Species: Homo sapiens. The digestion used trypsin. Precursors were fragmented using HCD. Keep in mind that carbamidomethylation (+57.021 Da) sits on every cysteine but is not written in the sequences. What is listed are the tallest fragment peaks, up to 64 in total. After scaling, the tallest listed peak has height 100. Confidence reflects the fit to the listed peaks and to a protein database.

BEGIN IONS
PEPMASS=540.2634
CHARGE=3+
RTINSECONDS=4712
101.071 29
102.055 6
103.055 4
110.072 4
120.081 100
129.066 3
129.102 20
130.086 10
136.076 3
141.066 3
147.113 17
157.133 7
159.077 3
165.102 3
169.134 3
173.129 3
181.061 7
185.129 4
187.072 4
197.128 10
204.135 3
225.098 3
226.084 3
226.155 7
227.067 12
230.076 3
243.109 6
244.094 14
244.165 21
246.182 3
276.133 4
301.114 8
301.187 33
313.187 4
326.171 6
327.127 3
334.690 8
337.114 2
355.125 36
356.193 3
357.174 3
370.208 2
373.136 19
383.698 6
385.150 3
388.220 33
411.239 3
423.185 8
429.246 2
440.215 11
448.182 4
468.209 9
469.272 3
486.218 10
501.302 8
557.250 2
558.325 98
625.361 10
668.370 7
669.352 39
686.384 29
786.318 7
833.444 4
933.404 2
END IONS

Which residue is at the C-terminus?
Lysine, written K.

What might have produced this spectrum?
EDQIADNFQGISGPK
Probability correct: 99%

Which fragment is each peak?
{"101.07": "imm Q", "102.06": "a1+", "120.08": "imm F", "129.10": "y1-H2O+", "130.09": "y1-NH3+", "147.11": "y1+", "157.13": "int. IA-CO", "159.08": "int. AD-CO", "185.13": "int. IA", "187.07": "int. AD", "226.16": "y2-H2O+", "227.07": "b2-H2O+", "230.08": "int. DN", "244.09": "int. DQ", "244.17": "y2+", "276.13": "int. FQ", "301.11": "int. ADN", "301.19": "y3+", "313.19": "int. QIA", "334.69": "y7-H2O++", "355.13": "b3-H2O+", "357.17": "int. DQI", "370.21": "y4-H2O+", "373.14": "b3+", "388.22": "y4+", "448.18": "int. ADNF", "468.21": "b4-H2O+", "486.22": "b4+", "501.30": "y5+", "557.25": "b5+", "558.33": "y6+", "668.37": "y7-H2O+", "669.35": "y7-NH3+", "686.38": "y7+", "786.32": "b7+", "833.44": "y8+", "933.40": "b8+"}

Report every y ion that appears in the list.
y1, y2, y3, y4, y5, y6, y7 and y8.

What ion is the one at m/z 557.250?
m/z 557.250 = b5+; the first 5 residues (EDQIA), charge 1+.

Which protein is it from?
Oxidation resistance protein 1 (OXR1, Q8N573), residues 424 to 438.